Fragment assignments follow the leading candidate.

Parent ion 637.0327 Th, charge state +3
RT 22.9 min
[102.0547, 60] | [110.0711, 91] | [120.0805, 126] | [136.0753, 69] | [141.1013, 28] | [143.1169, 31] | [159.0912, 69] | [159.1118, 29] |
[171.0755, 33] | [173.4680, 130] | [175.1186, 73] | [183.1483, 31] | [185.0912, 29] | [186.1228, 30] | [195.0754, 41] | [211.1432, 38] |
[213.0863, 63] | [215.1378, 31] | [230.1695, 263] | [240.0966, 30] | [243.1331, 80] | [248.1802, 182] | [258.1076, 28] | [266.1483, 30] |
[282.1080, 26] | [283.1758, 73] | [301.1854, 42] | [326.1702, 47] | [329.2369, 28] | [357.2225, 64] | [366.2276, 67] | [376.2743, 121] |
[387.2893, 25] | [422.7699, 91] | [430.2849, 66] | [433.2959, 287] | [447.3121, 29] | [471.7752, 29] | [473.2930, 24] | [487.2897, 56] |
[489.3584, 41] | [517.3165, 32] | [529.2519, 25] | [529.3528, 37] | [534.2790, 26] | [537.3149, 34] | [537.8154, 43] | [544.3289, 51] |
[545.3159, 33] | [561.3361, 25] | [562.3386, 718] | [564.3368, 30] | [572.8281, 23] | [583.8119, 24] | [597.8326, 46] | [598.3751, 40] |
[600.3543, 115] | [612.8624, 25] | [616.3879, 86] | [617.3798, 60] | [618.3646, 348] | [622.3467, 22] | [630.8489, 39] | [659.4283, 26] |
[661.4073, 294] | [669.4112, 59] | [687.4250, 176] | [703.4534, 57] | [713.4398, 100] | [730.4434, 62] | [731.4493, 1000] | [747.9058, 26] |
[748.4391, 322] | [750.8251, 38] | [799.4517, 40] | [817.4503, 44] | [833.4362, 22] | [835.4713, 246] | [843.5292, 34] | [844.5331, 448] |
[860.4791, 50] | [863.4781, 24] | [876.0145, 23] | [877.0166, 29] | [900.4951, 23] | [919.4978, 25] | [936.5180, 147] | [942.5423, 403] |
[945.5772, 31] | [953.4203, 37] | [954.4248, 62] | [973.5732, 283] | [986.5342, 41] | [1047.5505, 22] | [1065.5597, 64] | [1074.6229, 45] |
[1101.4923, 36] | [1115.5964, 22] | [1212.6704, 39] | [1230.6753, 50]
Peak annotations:
y1	376.2743
y2	562.3386
y3	661.4073
y4	748.4391
y5	835.4713
y6	936.5180
y7	1065.5597
b1	329.2369
b2	430.2849
b3	517.3165
b4	618.3646
b5	731.4493
b6	844.5331
b7	973.5732
b8	1074.6229
y2-H2O	544.3289
y2-NH3	545.3159
y6-NH3	919.4978
y7-H2O	1047.5505
b4-H2O	600.3543
b5-H2O	713.4398
b10-H2O	1230.6753
a5	703.4534
a7	945.5772
int TL	215.1378
int LE	243.1331
imm E	102.0547
cleaved tag	230.1695
Rank 1: [TMT6plex]-VTSTLLETSSVE[Carbamidomethyl]K[TMT6plex]
Est. probability: 90%
Elemental formula: C77[13C]8H147N17[15N]2O29
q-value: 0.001
Residues whose order the peaks leave open: none

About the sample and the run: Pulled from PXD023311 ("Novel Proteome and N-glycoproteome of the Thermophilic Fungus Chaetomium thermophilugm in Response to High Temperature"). This one is from Thermochaetoides thermophila. Sample details: strain: CGMCC 3.17990; material: mycelium; medium: CCM medium; time: 3 days growth; temperature: 30, 50 and 55 °C mixed in one TMT set; fraction: 1. For digestion, trypsin was used. Mass spectrometer Q Exactive Plus, fragmentation HCD.